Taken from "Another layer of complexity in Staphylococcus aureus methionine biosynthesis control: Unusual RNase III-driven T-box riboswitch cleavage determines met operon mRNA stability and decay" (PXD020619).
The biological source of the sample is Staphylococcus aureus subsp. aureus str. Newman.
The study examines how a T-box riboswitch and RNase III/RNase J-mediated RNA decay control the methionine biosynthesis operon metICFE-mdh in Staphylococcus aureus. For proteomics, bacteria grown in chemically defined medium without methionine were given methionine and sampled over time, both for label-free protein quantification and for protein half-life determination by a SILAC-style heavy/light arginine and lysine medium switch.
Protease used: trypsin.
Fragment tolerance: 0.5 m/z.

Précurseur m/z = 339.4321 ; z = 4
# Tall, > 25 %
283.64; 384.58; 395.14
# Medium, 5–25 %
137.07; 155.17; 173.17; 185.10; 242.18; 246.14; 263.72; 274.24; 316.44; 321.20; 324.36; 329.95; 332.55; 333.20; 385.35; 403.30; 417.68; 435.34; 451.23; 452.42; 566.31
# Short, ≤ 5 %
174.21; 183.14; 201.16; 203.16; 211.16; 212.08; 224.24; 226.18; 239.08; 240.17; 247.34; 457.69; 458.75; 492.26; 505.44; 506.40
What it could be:
1. VHDVDPEELR[Label:13C(6)15N(4)]K[Label:13C(6)15N(2)], probability 0.95
PTMs: a heavy SILAC label on R10 and a heavy SILAC label on K11; Chemical formula: C45[13C]12H93N11[15N]6O20; Theoretical neutral mass: 1353.7007 Da; Precursor error: -1.1 ppm; Matched intensity: 38%; Bond coverage: 4 of 10; Order taken from the database: V1-V4, P6-L9
Peak assignments: 155.17 y1, 321.20 y2, 395.14 y6++, 451.23 b4, 566.31 b5, 283.64 b5++, 137.07 y1-H2O